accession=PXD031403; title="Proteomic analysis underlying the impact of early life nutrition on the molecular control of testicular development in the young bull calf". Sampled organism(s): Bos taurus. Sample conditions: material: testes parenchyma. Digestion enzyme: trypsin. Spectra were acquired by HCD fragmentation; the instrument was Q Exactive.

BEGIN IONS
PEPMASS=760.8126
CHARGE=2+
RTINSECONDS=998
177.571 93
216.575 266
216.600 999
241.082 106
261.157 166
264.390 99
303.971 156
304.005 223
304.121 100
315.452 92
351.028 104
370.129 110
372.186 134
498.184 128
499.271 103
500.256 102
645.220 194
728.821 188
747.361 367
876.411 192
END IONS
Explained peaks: 261.157 y2 +NK | 747.361 y6 | 876.411 y7 +E | 241.082 b2 +[-17.0265]-QE | 370.129 b3 +E | 498.184 b4 +Q | 645.220 b5 +M[+15.9949] | 372.186 y3-NH3 | 500.256 y4-NH3
ID: [-17.0265]-QEEQM[+15.9949]ETEQQNK 0.99
Elemental formula: C59H93N17O28S; Theoretical neutral mass: 1519.6097 Da; Protein match: PC4 and SFRS1-interacting protein (PSIP1, Q8MJG1); Taxon: Bos taurus